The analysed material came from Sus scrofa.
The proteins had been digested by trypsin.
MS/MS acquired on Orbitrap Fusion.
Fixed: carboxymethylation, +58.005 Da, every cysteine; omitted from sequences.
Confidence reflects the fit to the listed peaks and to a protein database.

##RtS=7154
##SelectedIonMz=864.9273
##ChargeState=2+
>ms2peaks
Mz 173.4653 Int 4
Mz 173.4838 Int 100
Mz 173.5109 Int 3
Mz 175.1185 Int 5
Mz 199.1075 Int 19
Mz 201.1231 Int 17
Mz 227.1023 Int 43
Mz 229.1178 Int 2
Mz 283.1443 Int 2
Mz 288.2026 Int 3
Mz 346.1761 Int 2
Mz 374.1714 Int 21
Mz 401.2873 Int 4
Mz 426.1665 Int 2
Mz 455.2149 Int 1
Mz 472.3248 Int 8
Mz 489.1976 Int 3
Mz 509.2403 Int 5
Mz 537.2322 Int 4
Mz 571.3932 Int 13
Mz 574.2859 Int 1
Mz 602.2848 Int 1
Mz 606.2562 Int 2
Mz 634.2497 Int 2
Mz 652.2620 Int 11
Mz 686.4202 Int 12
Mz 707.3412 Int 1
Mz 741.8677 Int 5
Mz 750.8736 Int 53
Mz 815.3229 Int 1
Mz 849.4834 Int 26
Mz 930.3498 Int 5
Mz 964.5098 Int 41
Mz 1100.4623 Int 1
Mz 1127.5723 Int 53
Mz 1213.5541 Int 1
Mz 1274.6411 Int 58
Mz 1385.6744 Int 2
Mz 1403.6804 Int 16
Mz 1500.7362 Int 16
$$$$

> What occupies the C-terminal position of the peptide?
The residue is arginine (R).

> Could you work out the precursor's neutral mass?
1727.840 Da, obtained as 2 × (m/z − 1.00728).

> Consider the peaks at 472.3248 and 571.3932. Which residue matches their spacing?
Between the peaks lies a gap of 99.0684, matching valine (V), for which the residue mass is 99.0684.

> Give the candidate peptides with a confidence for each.
1. DIPEFYDYDVALIR (0.99)

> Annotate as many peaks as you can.
y1 (175.1185), y2 (288.2026), y3 (401.2873), y4 (472.3248), y5 (571.3932), y6 (686.4202), y7 (849.4834), y8 (964.5098), y9 (1127.5723), y10 (1274.6411), y11 (1403.6804), y12 (1500.7362), y12++ (750.8736), b2 (229.1178), b4 (455.2149), b5 (602.2848), y11-H2O (1385.6744), y12-H2O++ (741.8677), a2 (201.1231), a5 (574.2859), int(PE-CO) (199.1075), int(PE) (227.1023), int(PEF) (374.1714), int(FYD) (426.1665), int(PEFY) (537.2322), int(PEFYD) (652.2620), int(PEFYDY) (815.3229)

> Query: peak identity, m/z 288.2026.
m/z 288.2026: y2, the last 2 residues (IR), charge 1+.

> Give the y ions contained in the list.
y1, y2, y3, y4, y5, y6, y7, y8, y9, y10, y11 and y12.

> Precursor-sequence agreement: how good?
Computed m/z 864.9276, giving -0.3 ppm error.

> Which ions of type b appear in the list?
b2, b4 and b5.